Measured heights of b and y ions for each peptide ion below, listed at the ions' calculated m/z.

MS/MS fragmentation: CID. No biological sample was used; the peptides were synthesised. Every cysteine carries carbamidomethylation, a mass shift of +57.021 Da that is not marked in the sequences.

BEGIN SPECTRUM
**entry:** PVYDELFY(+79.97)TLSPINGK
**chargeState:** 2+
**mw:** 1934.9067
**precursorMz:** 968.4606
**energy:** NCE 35
m/z	Intensität	Zuordnung
318.177	11	y3
360.192	5	b3
415.243	1	y8^2+
431.261	3	y4
475.219	25	b4
528.314	100	y5
604.261	19	b5
615.346	99	y6
717.345	32	b6
728.430	20	y7
731.355	1	y12^2+
788.868	1	y13^2+
829.478	52	y8
864.414	24	b7
870.400	8	y14^2+
919.934	15	y15^2+
1072.507	68	y9
1107.443	49	b8
1208.491	20	b9
1219.576	79	y10
1321.575	29	b10
1332.660	44	y11
1408.607	53	b11
1461.703	12	y12
1576.729	10	y13
1618.744	6	b13
1732.787	5	b14
1739.793	7	y14
1789.808	2	b15
END SPECTRUM

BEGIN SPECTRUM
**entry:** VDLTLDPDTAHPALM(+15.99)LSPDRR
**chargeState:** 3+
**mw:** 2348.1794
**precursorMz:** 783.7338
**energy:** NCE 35
m/z	Intensität	Zuordnung
328.187	2	b3
331.220	2	y2
429.234	3	b4
542.318	4	b5
543.300	1	y4
586.316	2	y10^2+
654.846	3	y11^2+
657.345	10	b6
690.364	2	y12^2+
740.888	9	y13^2+
798.402	3	y14^2+
846.928	100	y15^2+
904.441	59	y16^2+
960.983	30	y17^2+
1009.991	2	b19^2+
1011.507	22	y18^2+
1068.049	5	y19^2+
1125.563	2	y20^2+
END SPECTRUM

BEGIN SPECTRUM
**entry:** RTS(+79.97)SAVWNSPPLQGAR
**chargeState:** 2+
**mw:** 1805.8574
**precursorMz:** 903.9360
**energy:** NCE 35
m/z	Intensität	Zuordnung
258.156	5	b2
303.178	5	y3
413.233	2	y8^2+
425.154	4	b3
431.236	4	y4
470.254	2	y9^2+
512.186	3	b4
535.227	1	b9^2+
544.320	2	y5
563.294	2	y10^2+
583.224	18	b5
583.753	15	b10^2+
612.828	3	y11^2+
632.280	6	b11^2+
641.373	4	y6
648.346	2	y12^2+
682.292	57	b6
691.862	5	y13^2+
738.426	100	y7
752.851	4	b13^2+
775.362	9	y14^2+
781.362	9	b14^2+
816.880	3	b15^2+
825.458	34	y8
825.885	16	y15^2+
868.371	22	b7
939.501	22	y9
982.414	23	b8
1069.446	14	b9
1125.580	88	y10
1166.499	5	b10
1224.648	18	y11
1295.686	18	y12
1376.636	10	b12
1382.718	37	y13
1549.716	15	y14
1561.716	1	b14
1632.753	6	b15
1650.764	3	y15
END SPECTRUM

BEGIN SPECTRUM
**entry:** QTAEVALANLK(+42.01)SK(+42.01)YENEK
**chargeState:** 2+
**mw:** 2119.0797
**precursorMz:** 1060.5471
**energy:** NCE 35
m/z	Intensität	Zuordnung
390.198	11	y3
430.193	4	b4
519.241	17	y4
529.262	5	b5
591.330	1	b11^2+
600.299	7	b6
611.819	2	y9^2+
682.304	42	y5
704.359	4	y11^2+
713.383	6	b7
760.901	3	y12^2+
784.420	12	b8
796.420	2	y13^2+
801.430	5	b14^2+
845.954	7	y14^2+
852.410	28	y6
865.952	3	b15^2+
898.463	17	b9
910.475	8	y15^2+
939.442	100	y7
987.494	5	b17^2+
996.518	23	y17^2+
1011.547	21	b10
1109.547	34	y8
1181.652	22	b11
1222.631	22	y9
1268.684	7	b12
1336.674	56	y10
1407.711	41	y11
1438.790	9	b13
1520.796	15	y12
1591.833	29	y13
1601.853	13	b14
1690.901	9	y14
1730.896	3	b15
1819.944	1	y15
1844.939	2	b16
1973.981	3	b17
END SPECTRUM

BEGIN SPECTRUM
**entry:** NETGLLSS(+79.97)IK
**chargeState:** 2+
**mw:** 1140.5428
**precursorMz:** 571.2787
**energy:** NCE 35
m/z	Intensität	Zuordnung
244.093	42	b2
260.197	5	y2
314.159	2	y5^2+
345.140	16	b3
370.701	2	y6^2+
399.212	5	y7^2+
402.162	5	b4
427.195	22	y3
449.736	5	y8^2+
514.227	38	y4
515.246	33	b5
627.311	31	y5
628.330	19	b6
715.362	10	b7
740.395	8	y6
797.417	48	y7
882.360	4	b8
898.465	100	y8
995.445	4	b9
1027.507	2	y9
END SPECTRUM

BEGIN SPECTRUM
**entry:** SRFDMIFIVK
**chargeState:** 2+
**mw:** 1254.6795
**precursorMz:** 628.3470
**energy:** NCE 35
m/z	Intensität	Zuordnung
244.140	3	b2
246.181	24	y2
359.265	9	y3
375.684	3	b6^2+
391.209	2	b3
449.218	16	b7^2+
506.334	60	y4
555.294	3	b9^2+
584.831	5	y9^2+
619.418	40	y5
637.276	7	b5
750.458	57	y6
865.485	4	y7
897.429	86	b7
1010.513	100	b8
1012.554	12	y8
1109.581	62	b9
END SPECTRUM

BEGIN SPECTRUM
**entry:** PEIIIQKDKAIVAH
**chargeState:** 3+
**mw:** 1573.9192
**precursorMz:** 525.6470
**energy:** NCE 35
m/z	Intensität	Zuordnung
156.077	7	y1
227.114	29	y2
319.703	4	y6^2+
326.182	3	y3
340.187	16	b3
377.216	3	y7^2+
439.266	6	y4
441.264	5	y8^2+
453.271	10	b4
469.271	5	b8^2+
505.293	6	y9^2+
510.303	17	y5
533.319	3	b9^2+
561.835	21	y10^2+
566.355	4	b5
568.837	5	b10^2+
618.377	40	y11^2+
625.379	5	b11^2+
638.398	7	y6
674.919	100	y12^2+
694.413	4	b6
710.432	23	b13^2+
739.440	28	y13^2+
753.425	6	y7
822.508	2	b7
881.520	3	y8
937.535	3	b8
1009.579	2	y9
1122.663	2	y10
END SPECTRUM

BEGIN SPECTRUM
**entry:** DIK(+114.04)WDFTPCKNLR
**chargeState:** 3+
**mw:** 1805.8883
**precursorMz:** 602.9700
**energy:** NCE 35
m/z	Intensität	Zuordnung
201.627	15	y3^2+
229.118	4	b2
345.689	2	y5^2+
386.685	1	b5^2+
394.216	23	y6^2+
402.246	2	y3
444.740	5	y7^2+
471.256	32	b3
510.743	2	b7^2+
518.274	63	y8^2+
530.341	3	y4
559.269	17	b8^2+
575.787	21	y9^2+
639.285	1	b9^2+
657.336	3	b4
668.827	100	y10^2+
690.372	2	y5
760.354	1	b11^2+
772.362	9	b5
787.424	12	y6
789.896	79	y11^2+
888.472	1	y7
919.431	1	b6
1020.479	2	b7
1035.540	2	y8
END SPECTRUM

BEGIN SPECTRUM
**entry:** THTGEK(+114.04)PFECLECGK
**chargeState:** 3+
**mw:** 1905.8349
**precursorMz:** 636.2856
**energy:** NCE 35
m/z	Intensität	Zuordnung
199.095	2	b4^2+
204.134	4	y2
239.114	44	b2
340.162	10	b3
364.165	22	y3
383.665	4	y6^2+
384.685	12	b6^2+
397.183	2	b4
433.212	4	b7^2+
448.186	4	y7^2+
493.208	30	y4
506.746	19	b8^2+
521.720	8	y8^2+
526.226	15	b5
570.247	100	y9^2+
571.267	58	b9^2+
606.292	39	y5
651.283	7	b10^2+
691.316	29	y10^2+
707.825	12	b11^2+
755.837	6	y11^2+
766.322	72	y6
768.363	33	b6
772.346	14	b12^2+
784.348	40	y12^2+
834.871	77	y13^2+
852.361	11	b13^2+
865.416	3	b7
880.872	12	b14^2+
895.365	49	y7
903.401	6	y14^2+
1012.485	6	b8
1042.433	10	y8
1139.486	45	y9
1141.527	7	b9
END SPECTRUM

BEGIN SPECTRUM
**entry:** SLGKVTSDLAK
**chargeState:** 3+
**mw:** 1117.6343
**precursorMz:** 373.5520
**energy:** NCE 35
m/z	Intensität	Zuordnung
201.123	10	b2
367.208	2	y7^2+
459.766	100	y9^2+
516.308	3	y10^2+
533.293	2	y5
733.409	1	y7
END SPECTRUM

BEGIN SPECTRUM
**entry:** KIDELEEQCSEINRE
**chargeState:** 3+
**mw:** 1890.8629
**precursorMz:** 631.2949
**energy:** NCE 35
m/z	Intensität	Zuordnung
242.186	2	b2
243.632	2	b4^2+
304.162	11	y2
357.213	5	b3
364.695	2	b6^2+
374.185	6	y6^2+
418.204	67	y3
429.216	9	b7^2+
454.201	24	y7^2+
486.256	13	b4
493.245	16	b8^2+
518.230	21	y8^2+
531.289	91	y4
573.261	67	b9^2+
582.751	82	y9^2+
599.340	35	b5
616.777	18	b10^2+
647.272	11	y10^2+
660.331	38	y5
681.298	71	b11^2+
703.814	12	y11^2+
728.383	43	b6
737.840	54	b12^2+
747.363	62	y6
768.336	4	y12^2+
794.862	18	b13^2+
825.849	6	y13^2+
857.425	27	b7
872.912	100	b14^2+
882.391	11	y14^2+
907.394	30	y7
985.484	24	b8
1035.452	2	y8
1145.514	6	b9
1232.546	2	b10
1361.589	2	b11
END SPECTRUM

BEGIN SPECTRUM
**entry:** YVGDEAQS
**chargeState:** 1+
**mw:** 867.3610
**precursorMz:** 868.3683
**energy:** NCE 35
m/z	Intensität	Zuordnung
263.139	2	b2
434.188	1	y4
435.187	8	b4
549.215	1	y5
564.230	20	b5
606.237	18	y6
635.267	35	b6
705.305	2	y7
763.326	100	b7
END SPECTRUM